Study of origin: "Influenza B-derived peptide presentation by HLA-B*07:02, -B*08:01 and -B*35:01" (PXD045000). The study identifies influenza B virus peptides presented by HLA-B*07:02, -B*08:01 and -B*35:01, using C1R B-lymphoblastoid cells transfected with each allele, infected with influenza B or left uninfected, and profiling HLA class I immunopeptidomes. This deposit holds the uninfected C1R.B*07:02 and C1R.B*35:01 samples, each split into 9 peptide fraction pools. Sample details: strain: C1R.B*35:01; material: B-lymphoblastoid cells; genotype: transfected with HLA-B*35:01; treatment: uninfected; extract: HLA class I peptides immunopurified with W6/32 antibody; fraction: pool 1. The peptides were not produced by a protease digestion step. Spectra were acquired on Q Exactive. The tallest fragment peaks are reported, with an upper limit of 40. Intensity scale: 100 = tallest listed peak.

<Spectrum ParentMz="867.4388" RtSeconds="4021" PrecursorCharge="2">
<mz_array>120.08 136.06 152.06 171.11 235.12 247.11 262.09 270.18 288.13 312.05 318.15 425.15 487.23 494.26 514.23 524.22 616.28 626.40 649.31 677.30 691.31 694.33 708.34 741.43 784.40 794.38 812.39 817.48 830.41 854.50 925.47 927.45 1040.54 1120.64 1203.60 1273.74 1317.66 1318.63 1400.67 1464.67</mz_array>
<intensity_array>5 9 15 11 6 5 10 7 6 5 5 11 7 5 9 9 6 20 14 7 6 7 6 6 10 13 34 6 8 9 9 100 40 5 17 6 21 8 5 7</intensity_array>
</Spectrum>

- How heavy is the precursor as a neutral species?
  1732.863 Da, i.e. (m/z − 1.00728) × 2.

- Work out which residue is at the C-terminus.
  The residue is proline (P).

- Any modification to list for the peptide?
  Yes, it bears oxidation on M4.

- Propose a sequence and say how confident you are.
  VAVM[Oxidation]NYLPTLEFSHP - near certain

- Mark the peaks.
  120.08: immonium F, 171.11: b2, 235.12: y2-H2O, 247.11: internal VM[Oxidation], 262.09: internal M[Oxidation]N, 270.18: b3, 318.15: internal AVM[Oxidation], 425.15: internal M[Oxidation]NY, 487.23: y4, 514.23: b5-NH3, 524.22: internal VM[Oxidation]NY, 616.28: y5, 677.30: b6-NH3, 694.33: b6, 812.39: y7-H2O, 830.41: y7, 927.45: y8, 1040.54: y9, 1203.60: y10, 1317.66: y11, 1464.67: y12

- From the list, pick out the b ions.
  b2, b3 and b6.

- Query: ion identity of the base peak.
  That peak, m/z 927.45, is y8: the last 8 residues (PTLEFSHP), charge 1+.

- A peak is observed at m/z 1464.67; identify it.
  m/z: 1464.67 | Ion: y12 | Description: the last 12 residues (MNYLPTLEFSHP), charge 1+